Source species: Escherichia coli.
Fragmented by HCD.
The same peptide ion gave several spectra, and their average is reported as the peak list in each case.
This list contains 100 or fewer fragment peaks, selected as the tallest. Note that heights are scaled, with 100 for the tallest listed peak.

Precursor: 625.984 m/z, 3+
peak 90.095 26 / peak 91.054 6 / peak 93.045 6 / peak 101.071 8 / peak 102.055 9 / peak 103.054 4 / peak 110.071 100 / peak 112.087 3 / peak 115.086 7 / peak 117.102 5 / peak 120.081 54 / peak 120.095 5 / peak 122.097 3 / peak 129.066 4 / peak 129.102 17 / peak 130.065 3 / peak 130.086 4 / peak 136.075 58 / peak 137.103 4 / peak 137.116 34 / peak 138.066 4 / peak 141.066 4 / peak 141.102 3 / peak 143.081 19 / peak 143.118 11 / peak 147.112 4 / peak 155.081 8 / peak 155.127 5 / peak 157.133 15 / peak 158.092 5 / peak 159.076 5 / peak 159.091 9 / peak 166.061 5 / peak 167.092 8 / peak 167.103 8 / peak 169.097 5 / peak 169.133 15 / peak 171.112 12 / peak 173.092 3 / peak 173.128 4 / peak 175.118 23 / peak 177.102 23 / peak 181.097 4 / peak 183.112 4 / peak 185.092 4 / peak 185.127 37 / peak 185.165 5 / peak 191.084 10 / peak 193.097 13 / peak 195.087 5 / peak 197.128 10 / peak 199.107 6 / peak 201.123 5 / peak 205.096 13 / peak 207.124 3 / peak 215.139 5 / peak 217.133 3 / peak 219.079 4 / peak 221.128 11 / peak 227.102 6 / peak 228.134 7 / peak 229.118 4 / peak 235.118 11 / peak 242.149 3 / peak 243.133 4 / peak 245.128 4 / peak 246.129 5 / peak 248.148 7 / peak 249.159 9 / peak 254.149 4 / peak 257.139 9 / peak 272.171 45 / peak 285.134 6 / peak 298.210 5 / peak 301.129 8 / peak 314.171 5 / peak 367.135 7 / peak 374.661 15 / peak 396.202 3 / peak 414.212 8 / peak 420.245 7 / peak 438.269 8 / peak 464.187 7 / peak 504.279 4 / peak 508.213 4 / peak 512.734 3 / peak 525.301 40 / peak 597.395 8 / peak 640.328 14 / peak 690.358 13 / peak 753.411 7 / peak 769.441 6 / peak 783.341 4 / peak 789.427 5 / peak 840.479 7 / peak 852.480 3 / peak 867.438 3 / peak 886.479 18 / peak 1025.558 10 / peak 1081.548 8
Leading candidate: LYHFPHGGDVIDSPGVR[Label:13C(6)15N(4)] [99%]
PTMs: a heavy SILAC label on R17 | Elemental formula: C79[13C]6H124N20[15N]4O24 | Calculated monoisotopic mass: 1874.9303 Da | Intensity explained: 36%
Explained peaks:
110.071  imm H
136.075  imm Y
120.081  imm F
525.301  y5
185.127  y1
640.328  y6
171.112  y3^2
249.159  a2
438.269  y4
414.212  b3
1081.548  y11
367.135  int HGGD
753.411  y7
464.187  int PHGGD
254.149  y5-H2O^2
512.734  b9^2
852.480  y8
396.202  b3-H2O